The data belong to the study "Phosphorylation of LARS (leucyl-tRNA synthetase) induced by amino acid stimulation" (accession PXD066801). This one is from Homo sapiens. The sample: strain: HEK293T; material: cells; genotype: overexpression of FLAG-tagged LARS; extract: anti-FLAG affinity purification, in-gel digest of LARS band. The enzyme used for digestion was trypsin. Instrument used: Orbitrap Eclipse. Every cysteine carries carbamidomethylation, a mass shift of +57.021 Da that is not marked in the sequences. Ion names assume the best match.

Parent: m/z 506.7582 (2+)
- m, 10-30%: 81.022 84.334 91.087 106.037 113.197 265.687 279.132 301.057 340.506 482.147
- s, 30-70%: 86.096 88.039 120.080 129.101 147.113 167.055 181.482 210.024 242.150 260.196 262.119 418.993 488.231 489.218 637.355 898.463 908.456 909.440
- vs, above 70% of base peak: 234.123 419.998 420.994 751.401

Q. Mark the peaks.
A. y6 751.40; a2 234.12; imm. F 120.08; imm. L/I 86.10; y1 147.11; y5 637.36; y2 260.20; y7 898.46; b2 262.12; y1-H2O 129.10

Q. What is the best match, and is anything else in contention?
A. NFNETFLK (high, 99%)

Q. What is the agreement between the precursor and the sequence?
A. The deviation from the calculated m/z of 506.7585 is -0.7 ppm.

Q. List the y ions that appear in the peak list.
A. y1, y2, y5, y6 and y7.

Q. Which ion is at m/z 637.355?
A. m/z 637.355 is assigned as y5, that is, the last 5 residues (ETFLK), charge 1+.

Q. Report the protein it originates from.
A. N-alpha-acetyltransferase 15, NatA auxiliary subunit (NAA15, Q9BXJ9), residues 749 to 756.